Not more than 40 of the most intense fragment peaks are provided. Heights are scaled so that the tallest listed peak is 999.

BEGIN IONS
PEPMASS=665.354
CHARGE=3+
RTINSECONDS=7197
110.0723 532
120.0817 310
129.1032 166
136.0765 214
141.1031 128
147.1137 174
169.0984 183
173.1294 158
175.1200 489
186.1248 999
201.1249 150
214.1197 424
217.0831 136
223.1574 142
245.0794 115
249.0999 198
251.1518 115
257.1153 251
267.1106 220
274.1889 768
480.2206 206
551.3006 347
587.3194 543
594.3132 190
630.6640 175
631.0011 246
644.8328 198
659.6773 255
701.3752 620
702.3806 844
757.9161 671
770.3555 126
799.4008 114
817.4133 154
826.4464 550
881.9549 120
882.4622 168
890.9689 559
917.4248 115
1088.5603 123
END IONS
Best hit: NVEHIIDSLRN[+0.9840]EGIEVR (high, 99%)
PTMs: deamidation on N11; Calculated monoisotopic mass: 1993.0229 Da; Matched intensity: 82%; Cleavages seen: 10 of 16; Observed mass: 1993.040 Da; Residues the ladder does not order: N1-V2, S8-R10, E12-E15
Identified fragments: 110.0723 [immonium H], 173.1294 [SL-CO internal], 175.1200 [y1], 186.1248 [a2], 201.1249 [SL internal], 214.1197 [b2], 217.0831 [N[+0.9840]E-CO internal], 223.1574 [HI-CO internal], 245.0794 [N[+0.9840]E internal], 249.0999 [EH-H2O internal], 251.1518 [HI internal], 267.1106 [EH internal], 274.1889 [y2], 480.2206 [b4], 551.3006 [y14³⁺], 587.3194 [y10²⁺], 594.3132 [y15³⁺], 644.8328 [y11²⁺], 659.6773 [precursor-NH3³⁺], 701.3752 [y12²⁺], 702.3806 [y6], 757.9161 [y13²⁺], 799.4008 [y7-H2O], 817.4133 [y7], 826.4464 [y14²⁺], 881.9549 [y15-H2O²⁺], 882.4622 [y15-NH3²⁺], 890.9689 [y15²⁺]

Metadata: Species sampled: Homo sapiens. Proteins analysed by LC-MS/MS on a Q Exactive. The sample: method: Q Exactive, LC-MS/MS. The peptides come from proteins digested with trypsin. Fragmentation technique: HCD.